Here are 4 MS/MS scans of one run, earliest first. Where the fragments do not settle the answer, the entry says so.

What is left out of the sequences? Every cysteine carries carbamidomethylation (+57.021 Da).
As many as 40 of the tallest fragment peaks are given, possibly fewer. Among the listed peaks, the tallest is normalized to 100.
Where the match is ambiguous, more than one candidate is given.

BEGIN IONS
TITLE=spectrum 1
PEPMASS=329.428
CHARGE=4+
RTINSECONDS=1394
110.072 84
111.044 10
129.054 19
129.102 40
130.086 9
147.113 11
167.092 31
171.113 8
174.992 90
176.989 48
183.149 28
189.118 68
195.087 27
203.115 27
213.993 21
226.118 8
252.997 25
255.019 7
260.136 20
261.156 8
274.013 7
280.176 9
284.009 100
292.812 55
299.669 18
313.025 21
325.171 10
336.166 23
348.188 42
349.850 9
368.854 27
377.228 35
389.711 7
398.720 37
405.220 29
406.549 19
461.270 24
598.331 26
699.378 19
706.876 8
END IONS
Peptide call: PIGHNPTHLSNK [0.99]
Modifications: none; Intensity explained: 56%; Taxon: Homo sapiens
Peak identities: 110.072 -> imm. H, 129.102 -> y1-H2O, 130.086 -> y1-NH3, 147.113 -> y1, 167.092 -> internal GH-CO, 171.113 -> internal IG, 183.149 -> a2, 195.087 -> internal GH, 203.115 -> b4++, 260.136 -> b5++, 261.156 -> y2, 299.669 -> y5++, 325.171 -> prec-NH3++++, 336.166 -> internal PTH, 348.188 -> y3, 349.850 -> y9+++, 368.854 -> y10+++, 377.228 -> a4, 389.711 -> y7-H2O++, 398.720 -> y7++, 405.220 -> b4, 406.549 -> y11+++, 461.270 -> y4, 598.331 -> y5, 699.378 -> y6

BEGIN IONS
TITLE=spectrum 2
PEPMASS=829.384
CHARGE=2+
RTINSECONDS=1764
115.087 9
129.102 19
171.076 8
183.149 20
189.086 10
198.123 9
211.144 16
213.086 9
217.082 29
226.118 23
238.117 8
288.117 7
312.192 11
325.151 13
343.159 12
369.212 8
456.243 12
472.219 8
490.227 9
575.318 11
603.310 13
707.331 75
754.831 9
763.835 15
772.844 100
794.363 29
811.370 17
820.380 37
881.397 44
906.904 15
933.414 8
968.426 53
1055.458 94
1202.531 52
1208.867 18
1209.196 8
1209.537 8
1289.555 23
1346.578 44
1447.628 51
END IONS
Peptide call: LPTGSFSSSSPSSSSSR [0.99]
Modifications: none; Intensity explained: 76%; Taxon: Homo sapiens
Peak identities: 183.149 -> a2, 211.144 -> b2, 312.192 -> b3, 343.159 -> internal PTGS, 369.212 -> b4, 456.243 -> b5, 490.227 -> internal PTGSF, 575.318 -> a6, 603.310 -> b6, 707.331 -> y7, 763.835 -> y16-H2O++, 772.844 -> y16++, 794.363 -> y8, 820.380 -> prec-H2O++, 881.397 -> y9, 968.426 -> y10, 1055.458 -> y11, 1202.531 -> y12, 1289.555 -> y13, 1346.578 -> y14, 1447.628 -> y15

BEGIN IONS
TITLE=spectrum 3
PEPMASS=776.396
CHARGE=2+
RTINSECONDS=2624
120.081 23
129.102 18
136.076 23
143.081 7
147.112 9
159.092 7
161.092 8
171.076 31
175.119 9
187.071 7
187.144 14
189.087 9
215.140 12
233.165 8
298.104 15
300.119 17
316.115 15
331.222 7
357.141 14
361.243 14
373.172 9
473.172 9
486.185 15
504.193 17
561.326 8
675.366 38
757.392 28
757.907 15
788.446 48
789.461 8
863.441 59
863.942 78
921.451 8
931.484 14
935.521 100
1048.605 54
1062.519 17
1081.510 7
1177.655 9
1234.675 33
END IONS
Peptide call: STEGEIFLNAETIK [0.99]
Modifications: none; Intensity explained: 65%; Taxon: Homo sapiens
Peak identities: 120.081 -> imm. F, 129.102 -> y1-H2O, 147.112 -> y1, 161.092 -> a2, 171.076 -> b2-H2O, 187.071 -> internal EG, 187.144 -> internal TI-CO, 189.087 -> b2, 215.140 -> internal TI, 298.104 -> internal EGE-H2O, 300.119 -> b3-H2O, 316.115 -> internal EGE, 357.141 -> b4-H2O, 361.243 -> y3, 486.185 -> b5-H2O, 504.193 -> b5, 561.326 -> y5, 675.366 -> y6, 788.446 -> y7, 935.521 -> y8, 1048.605 -> y9, 1062.519 -> b10, 1177.655 -> y10, 1234.675 -> y11

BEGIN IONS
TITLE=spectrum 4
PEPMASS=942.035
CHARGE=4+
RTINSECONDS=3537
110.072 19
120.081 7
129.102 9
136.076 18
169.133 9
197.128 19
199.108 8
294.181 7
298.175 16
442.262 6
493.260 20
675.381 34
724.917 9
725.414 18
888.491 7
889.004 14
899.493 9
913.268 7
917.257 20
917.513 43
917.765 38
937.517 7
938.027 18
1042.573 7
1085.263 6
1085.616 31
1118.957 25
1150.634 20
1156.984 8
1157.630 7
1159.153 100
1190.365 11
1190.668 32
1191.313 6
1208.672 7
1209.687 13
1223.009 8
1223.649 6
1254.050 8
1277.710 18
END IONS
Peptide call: VPTLTGAFGILAAHVPTLQVLRPGLVVVHAEDGTTSK [0.60]; something else [0.40]
Peak identities: 110.072 -> imm. H, 120.081 -> imm. F, 129.102 -> y1-H2O, 169.133 -> a2, 197.128 -> b2, 199.108 -> internal PT, 298.175 -> b3, 442.262 -> internal TLQV, 493.260 -> y5, 675.381 -> b14++, 724.917 -> b15++, 917.257 -> y36++++, 917.513 -> y36++++ M+1, 917.765 -> y36++++ M+2, 937.517 -> prec-H2O++++, 1042.573 -> y30+++, 1085.263 -> y32+++, 1118.957 -> y33+++, 1150.634 -> y22-NH3++, 1159.153 -> y22++, 1208.672 -> y23++

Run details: Sample origin: Homo sapiens. Fragment ions were generated by HCD.